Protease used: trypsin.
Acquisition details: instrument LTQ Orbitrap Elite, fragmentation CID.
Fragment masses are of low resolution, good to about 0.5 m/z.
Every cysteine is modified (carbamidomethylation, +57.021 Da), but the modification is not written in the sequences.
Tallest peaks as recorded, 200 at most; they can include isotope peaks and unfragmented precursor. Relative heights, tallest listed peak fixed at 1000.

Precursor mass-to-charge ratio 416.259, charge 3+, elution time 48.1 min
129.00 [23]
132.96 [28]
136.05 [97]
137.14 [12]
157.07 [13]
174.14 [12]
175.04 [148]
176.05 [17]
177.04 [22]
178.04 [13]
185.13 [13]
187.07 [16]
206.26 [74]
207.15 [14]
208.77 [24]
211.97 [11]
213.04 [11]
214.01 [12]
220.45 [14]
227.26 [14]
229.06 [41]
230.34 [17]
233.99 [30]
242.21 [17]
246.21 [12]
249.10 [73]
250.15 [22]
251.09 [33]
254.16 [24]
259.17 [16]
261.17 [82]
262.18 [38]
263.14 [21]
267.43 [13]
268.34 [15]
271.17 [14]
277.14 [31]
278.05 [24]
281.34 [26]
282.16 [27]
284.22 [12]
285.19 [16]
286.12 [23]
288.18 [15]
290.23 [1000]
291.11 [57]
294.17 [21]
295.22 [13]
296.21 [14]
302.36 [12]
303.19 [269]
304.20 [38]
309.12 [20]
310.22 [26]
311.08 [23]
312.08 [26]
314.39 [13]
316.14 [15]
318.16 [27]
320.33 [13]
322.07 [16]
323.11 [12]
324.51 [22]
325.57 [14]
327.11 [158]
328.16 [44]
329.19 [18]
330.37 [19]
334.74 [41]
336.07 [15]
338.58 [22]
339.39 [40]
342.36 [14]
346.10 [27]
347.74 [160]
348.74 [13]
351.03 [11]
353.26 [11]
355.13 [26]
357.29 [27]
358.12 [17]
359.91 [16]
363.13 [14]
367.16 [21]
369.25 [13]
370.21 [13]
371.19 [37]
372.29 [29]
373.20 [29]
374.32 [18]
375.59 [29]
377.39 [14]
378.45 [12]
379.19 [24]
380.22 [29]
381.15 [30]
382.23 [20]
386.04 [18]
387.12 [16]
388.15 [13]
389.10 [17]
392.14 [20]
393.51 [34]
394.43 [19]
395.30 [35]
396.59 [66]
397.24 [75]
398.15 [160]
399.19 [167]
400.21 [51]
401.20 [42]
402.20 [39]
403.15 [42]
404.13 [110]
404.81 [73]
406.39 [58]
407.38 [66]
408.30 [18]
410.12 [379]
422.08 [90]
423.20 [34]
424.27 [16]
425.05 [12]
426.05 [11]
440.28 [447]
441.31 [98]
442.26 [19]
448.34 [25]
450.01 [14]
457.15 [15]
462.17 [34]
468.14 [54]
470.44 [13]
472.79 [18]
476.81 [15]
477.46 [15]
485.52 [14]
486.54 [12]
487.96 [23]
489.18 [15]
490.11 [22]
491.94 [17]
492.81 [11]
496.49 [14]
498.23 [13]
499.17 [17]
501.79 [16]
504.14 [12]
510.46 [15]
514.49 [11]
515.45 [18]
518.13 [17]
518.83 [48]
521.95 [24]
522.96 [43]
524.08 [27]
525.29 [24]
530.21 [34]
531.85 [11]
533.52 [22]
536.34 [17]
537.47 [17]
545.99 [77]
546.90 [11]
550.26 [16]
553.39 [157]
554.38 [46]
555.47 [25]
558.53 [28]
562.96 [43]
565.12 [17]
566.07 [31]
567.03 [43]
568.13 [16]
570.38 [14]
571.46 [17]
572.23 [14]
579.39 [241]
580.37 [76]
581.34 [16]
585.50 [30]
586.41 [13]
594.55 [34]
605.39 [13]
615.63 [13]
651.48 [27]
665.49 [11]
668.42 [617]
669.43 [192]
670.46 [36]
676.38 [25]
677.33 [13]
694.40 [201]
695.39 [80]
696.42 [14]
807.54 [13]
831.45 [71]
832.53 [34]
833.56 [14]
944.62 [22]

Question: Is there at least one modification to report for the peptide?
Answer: Yes, list acetylation on K2.

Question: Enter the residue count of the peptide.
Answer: Length: 9 residues.

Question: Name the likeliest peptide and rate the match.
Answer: RK(ac)LLDYLKR 95%

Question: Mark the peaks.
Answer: y4^2 (290.23), b5 (668.42), b3 (440.28), precursor-H2O^3 (410.12), y2 (303.19), y4 (579.39), y5 (694.40), b5 iso1 (669.43), y3-NH3 (399.19), y5^2 (347.74), b2 (327.11), b4 (553.39), y1 (175.04), y6^2 (404.13), b3 iso1 (441.31), imm Y (136.05), y5 iso1 (695.39), y4 iso1 (580.37), b6 (831.45), y3-NH3 iso1 (400.21), b4 iso1 (554.38), b6 iso1 (832.53), b7 (944.62)

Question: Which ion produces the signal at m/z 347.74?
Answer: m/z 347.74 corresponds to y5^2, i.e. the last 5 residues (DYLKR), charge 2+.

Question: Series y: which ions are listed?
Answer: y1, y2, y4, y5 and y6.

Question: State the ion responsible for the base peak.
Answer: At m/z 290.23: y4^2, corresponding to the last 4 residues (YLKR), charge 2+.